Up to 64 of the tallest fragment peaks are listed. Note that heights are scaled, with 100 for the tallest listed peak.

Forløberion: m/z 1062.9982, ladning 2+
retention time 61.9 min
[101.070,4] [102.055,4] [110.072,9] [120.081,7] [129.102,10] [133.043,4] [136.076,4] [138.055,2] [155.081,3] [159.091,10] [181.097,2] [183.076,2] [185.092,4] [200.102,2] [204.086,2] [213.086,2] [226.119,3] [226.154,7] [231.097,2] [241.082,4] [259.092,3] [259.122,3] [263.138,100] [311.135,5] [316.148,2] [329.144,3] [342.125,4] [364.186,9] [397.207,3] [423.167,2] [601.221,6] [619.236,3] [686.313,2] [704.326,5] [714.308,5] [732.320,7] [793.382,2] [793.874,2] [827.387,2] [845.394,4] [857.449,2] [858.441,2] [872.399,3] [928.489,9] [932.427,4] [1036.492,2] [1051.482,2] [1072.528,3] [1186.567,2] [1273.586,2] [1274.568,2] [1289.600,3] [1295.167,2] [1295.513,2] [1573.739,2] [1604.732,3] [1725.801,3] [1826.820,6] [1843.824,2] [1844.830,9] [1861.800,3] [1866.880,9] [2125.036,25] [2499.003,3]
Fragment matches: [(263.138, "y2"), (364.186, "y3"), (1866.880, "y18"), (259.092, "b2"), (1186.567, "b11"), (1273.586, "b12"), (1573.739, "b15"), (241.082, "b2-H2O"), (872.399, "b17-H2O²⁺"), (1844.830, "b18-H2O"), (102.055, "a1"), (231.097, "a2"), (226.154, "internal PK"), (120.081, "imm(F)"), (133.043, "imm(C(cam))"), (159.091, "imm(W)")]
Peptide: EEPKLGSTC[+57.0215]LASGWGSTTPF (prob. 0.90)
Modifications: carbamidomethylation on C9 | Formula: C93H141N23O32S | Monoisotopic mass: 2123.9834 Da | Observed mass: 2123.982 Da | Residues the ladder does not order: P3-A11, G13-G15, S16-T17, P19-F20

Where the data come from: The sample originates from Mus musculus. Experimental condition: extract: 80% acetonitrile supernatant, HLB solid phase extraction, reduced and alkylated peptides. Protease: none. Source instrument: Q Exactive.